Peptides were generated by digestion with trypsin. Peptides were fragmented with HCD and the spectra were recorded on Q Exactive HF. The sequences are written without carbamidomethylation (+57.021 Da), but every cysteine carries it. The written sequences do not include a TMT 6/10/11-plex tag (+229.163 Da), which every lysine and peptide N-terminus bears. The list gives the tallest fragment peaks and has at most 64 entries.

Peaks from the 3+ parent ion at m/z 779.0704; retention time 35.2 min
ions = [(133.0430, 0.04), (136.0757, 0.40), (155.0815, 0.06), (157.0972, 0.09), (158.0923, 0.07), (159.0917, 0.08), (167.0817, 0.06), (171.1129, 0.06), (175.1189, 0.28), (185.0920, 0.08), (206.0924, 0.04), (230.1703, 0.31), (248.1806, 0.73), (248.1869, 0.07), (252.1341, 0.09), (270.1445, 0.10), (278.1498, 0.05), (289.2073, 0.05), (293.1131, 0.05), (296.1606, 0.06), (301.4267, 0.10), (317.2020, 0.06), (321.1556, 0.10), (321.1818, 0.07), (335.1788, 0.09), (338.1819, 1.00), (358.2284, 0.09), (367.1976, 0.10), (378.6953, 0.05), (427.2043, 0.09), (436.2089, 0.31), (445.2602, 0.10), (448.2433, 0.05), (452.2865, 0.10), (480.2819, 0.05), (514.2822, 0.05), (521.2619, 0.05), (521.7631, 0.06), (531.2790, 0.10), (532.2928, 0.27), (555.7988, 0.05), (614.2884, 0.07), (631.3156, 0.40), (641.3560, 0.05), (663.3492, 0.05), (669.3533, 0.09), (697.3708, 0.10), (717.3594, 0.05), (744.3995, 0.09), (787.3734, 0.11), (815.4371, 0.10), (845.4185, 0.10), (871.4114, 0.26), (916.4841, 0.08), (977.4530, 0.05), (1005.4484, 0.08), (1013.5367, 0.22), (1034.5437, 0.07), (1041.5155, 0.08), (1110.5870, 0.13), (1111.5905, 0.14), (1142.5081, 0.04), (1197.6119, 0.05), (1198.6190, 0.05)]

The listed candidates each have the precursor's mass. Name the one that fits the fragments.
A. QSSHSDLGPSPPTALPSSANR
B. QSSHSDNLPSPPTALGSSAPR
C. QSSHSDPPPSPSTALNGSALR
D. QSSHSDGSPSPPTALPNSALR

A fits best. Tally of matched b and y ions: 19 for A, 9 for B, 10 for C and 9 for D.

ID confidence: firm, 99%
Identified fragments:
158.0923,y1-NH3
175.1189,y1
230.1703,tag ion
252.1341,internal PTA-H2O
270.1445,internal PTA
278.1498,internal PPT-H2O
296.1606,internal PPT
335.1788,b4²⁺
358.2284,b1
367.1976,internal PPTA
378.6953,b5²⁺
427.2043,b6-H2O²⁺
436.2089,b6²⁺
445.2602,b2
480.2819,internal PPTAL
514.2822,b3-H2O
521.2619,b8²⁺
521.7631,b8²⁺ iso1
532.2928,b3
555.7988,y11²⁺
614.2884,y6-NH3
631.3156,y6
641.3560,a4
669.3533,b4
744.3995,y7
815.4371,y8
871.4114,b6
916.4841,y9
1013.5367,y10
1041.5155,b8
1110.5870,y11
1111.5905,y11 iso1
1197.6119,y12
1198.6190,y12 iso1